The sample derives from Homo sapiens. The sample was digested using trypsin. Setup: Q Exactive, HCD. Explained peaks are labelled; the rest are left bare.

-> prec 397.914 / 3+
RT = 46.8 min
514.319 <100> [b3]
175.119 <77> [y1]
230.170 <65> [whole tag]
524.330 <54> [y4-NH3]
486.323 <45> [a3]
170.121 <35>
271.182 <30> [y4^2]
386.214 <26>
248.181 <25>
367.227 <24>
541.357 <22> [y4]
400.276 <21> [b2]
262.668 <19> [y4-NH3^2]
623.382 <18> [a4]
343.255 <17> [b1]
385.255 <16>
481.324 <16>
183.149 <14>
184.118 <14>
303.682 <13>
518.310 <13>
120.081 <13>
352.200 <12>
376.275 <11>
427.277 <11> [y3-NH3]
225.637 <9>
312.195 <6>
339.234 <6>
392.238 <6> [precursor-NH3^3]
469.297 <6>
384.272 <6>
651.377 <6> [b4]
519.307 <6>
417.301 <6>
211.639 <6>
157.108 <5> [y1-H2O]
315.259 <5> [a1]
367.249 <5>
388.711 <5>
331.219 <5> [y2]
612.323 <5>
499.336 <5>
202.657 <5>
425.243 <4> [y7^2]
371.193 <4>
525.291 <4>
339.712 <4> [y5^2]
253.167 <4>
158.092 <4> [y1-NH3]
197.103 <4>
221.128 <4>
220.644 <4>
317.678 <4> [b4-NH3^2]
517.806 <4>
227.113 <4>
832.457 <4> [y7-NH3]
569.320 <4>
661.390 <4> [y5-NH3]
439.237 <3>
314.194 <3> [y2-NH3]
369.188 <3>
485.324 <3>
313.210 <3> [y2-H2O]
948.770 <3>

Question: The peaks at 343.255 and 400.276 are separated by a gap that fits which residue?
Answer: Gap of 57.021 observed, consistent with residue mass 57.021 for glycine (G).

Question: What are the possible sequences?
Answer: (+229.16)-LGNHPIRR - 0.99

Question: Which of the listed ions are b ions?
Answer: b1, b2, b3 and b4.

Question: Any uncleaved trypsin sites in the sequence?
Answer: After R7; 1 in total.

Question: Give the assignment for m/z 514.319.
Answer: The signal at m/z 514.319 is annotated b3: the first 3 residues (LGN), charge 1+.

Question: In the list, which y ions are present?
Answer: y1, y2, y4, y5 and y7.